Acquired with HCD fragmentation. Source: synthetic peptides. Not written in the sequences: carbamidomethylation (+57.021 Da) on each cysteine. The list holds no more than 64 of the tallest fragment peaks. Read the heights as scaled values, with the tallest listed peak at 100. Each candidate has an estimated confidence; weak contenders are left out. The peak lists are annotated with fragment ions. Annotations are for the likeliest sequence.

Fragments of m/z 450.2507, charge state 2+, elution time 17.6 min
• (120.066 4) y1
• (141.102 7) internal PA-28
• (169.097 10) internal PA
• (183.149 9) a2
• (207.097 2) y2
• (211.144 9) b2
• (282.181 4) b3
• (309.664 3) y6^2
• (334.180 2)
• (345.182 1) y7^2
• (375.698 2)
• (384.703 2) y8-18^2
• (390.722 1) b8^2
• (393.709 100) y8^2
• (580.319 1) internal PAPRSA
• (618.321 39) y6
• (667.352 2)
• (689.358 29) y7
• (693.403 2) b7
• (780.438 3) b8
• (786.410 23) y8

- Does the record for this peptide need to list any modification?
  None.

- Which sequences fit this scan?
  * LPAPRSAST [99%]

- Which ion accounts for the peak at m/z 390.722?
  The ion at m/z 390.722 is b8^2, corresponding to the first 8 residues (LPAPRSAS), charge 2+.

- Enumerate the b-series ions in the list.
  b2, b3, b7 and b8.

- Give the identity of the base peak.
  The ion y8^2 accounts for m/z 393.709: the last 8 residues (PAPRSAST), charge 2+.